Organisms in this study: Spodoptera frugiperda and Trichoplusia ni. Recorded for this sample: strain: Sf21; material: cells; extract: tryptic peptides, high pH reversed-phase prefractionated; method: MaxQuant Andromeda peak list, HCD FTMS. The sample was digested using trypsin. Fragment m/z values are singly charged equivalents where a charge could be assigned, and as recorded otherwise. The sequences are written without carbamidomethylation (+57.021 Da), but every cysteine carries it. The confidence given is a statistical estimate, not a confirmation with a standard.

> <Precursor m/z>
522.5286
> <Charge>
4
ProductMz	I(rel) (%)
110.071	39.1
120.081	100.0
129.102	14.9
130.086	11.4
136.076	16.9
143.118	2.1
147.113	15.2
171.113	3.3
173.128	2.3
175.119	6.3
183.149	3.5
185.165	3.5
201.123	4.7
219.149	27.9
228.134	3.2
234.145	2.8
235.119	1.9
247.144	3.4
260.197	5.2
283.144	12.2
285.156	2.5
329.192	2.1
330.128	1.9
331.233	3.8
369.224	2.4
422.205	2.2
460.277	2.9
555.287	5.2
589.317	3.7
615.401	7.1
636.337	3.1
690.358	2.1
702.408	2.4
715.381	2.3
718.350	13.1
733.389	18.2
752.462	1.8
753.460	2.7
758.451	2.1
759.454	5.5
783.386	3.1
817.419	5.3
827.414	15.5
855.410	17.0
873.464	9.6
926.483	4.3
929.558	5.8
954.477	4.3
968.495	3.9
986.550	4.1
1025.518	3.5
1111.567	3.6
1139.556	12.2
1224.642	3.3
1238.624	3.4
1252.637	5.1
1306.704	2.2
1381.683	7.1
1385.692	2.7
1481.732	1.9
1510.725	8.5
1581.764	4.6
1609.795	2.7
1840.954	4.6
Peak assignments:
147.113: y1 +K
260.197: y2 +L
331.233: y3 +A
460.277: y4 +E
589.317: y5 +E
702.408: y6 +I
873.464: y8 +GN
986.550: y9 +L
1840.954: y16
247.144: b2 +FV
1385.692: b12
129.102: y1-H2O
130.086: y1-NH3
1609.795: b14-H2O
219.149: a2
143.118: int LG-CO
171.113: int LG
173.128: int VT-CO
201.123: int VT
228.134: int NI
285.156: int LGN
329.192: int TAR
330.128: int EEA
110.071: immonium H
120.081: immonium F
136.076: immonium Y
Hits:
* FVTARPEYHLGNIEEALK - firm, 99%
Calculated monoisotopic mass: 2086.0847 Da
Explained intensity: 58%
Bond coverage: 9 of 17
Measured neutral mass: 2086.085 Da
Residues the ladder does not order: F1-V2, T3-H9, G11-N12